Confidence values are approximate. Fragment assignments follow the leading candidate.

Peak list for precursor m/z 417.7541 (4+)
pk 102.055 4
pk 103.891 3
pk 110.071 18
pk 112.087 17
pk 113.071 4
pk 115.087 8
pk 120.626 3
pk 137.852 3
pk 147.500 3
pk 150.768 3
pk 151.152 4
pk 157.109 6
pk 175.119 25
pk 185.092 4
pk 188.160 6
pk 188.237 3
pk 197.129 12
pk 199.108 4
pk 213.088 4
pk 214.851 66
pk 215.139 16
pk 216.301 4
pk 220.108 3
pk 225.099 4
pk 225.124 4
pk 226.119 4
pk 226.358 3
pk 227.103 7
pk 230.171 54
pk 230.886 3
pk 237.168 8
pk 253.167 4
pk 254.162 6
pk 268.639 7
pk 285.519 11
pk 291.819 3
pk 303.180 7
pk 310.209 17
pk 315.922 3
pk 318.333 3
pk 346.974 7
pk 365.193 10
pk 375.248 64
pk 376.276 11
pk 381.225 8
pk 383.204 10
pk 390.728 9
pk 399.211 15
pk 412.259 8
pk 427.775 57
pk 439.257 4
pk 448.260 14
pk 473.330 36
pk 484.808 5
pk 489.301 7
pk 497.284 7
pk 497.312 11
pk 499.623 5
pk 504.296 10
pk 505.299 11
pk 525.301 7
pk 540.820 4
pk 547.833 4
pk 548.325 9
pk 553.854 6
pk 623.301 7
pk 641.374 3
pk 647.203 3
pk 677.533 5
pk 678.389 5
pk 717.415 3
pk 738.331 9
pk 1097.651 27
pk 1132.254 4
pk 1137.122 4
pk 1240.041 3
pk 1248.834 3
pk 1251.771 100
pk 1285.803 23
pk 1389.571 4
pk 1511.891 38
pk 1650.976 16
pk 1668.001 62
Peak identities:
175.119	y1
310.209	y3(2+)
1285.803	y7
1511.891	y9
254.162	b2
383.204	b3
525.301	b7(2+)
157.109	y1-18
717.415	y4-17
365.193	b3-18
1668.001	precursor
102.055	E immonium
112.087	R-17 immonium
230.171	intact tag
Best match: RPEPK(+229.16)PDK(+229.16)SR [about even, 45%]
Precursor neutral mass: 1666.987 Da

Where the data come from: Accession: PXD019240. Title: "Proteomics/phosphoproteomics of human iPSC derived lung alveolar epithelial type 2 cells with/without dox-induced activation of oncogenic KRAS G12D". Sampled organism(s): Homo sapiens. Protease for the digest: trypsin. Measurements were performed with Q Exactive HF-X as the instrument. These are deconvoluted peaks, so an ion of higher charge, the precursor included, can appear at its 1+ m/z.